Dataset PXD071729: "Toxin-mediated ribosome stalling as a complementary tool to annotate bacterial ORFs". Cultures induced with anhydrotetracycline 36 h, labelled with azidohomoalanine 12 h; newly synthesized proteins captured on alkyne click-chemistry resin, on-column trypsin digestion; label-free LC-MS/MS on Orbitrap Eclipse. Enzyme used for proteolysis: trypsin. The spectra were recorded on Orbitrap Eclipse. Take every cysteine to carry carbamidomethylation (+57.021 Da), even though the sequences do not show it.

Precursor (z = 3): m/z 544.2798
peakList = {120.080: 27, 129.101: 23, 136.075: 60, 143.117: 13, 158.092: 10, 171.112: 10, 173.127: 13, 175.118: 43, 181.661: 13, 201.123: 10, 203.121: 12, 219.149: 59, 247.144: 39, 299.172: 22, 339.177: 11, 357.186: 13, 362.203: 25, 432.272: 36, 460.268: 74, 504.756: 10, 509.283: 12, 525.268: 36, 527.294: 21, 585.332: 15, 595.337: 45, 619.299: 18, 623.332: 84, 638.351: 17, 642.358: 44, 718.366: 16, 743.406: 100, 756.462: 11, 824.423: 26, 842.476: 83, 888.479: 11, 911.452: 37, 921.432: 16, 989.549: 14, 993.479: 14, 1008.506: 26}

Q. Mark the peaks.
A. {"120.080": "immonium F", "129.101": "y1-H2O+", "136.075": "immonium Y", "362.203": "y4+", "432.272": "a4+", "460.268": "b4+", "504.756": "y10++", "525.268": "y5+", "595.337": "a5+", "623.332": "b5+", "638.351": "y6+", "824.423": "y8+", "911.452": "y9+", "993.479": "b9+", "1008.506": "y10+"}

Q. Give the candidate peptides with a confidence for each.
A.
- RGFVYPSGEIYGGTK (0.99)
Further peaks fit a co-eluting peptide: VFVTGPDVVR/2 at m/z 544.81, with y1+ 175.118, b2+ 247.144, y6+ 642.358, y7+ 743.406, y8+ 842.476, y9+ 989.549